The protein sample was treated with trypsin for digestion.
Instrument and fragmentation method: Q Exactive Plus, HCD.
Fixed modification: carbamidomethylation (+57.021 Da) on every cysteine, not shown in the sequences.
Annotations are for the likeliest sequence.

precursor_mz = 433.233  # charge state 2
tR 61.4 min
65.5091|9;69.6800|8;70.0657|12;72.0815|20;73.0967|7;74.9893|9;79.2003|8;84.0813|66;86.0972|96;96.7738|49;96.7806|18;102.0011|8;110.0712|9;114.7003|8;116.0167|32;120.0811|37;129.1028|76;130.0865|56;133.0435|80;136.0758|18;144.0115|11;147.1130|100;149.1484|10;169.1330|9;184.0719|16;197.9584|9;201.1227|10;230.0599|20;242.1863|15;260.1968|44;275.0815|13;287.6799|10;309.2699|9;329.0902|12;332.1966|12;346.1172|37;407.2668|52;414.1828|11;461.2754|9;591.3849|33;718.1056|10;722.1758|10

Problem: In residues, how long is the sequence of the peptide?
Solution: Residues: 7.

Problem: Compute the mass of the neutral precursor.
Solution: 864.451 Da; that is (m/z − 1.00728) times 2.

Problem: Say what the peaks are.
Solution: 147.1130 -> y1 +K | 260.1968 -> y2 +L | 407.2668 -> y3 +F | 591.3849 -> y5 +AL | 275.0815 -> b2 +CN | 346.1172 -> b3 +A | 129.1028 -> y1-H2O | 130.0865 -> y1-NH3 | 242.1863 -> y2-H2O | 287.6799 -> y5-NH3++ | 329.0902 -> b3-NH3 | 133.0435 -> a1 | 332.1966 -> ALF internal | 84.0813 -> immonium K-NH3 | 86.0972 -> immonium L/I | 120.0811 -> immonium F

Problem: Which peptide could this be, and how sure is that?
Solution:
- CNALFLK [98%]

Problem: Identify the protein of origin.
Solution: Uncharacterized protein YvyF (yvyF, P39807, Bacillus subtilis), residues 10 to 16.

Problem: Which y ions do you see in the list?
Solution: y1, y2, y3 and y5.

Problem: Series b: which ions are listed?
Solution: b2 and b3.

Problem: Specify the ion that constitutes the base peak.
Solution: What appears at m/z 147.1130 is y1, namely the last residue (K), charge 1+.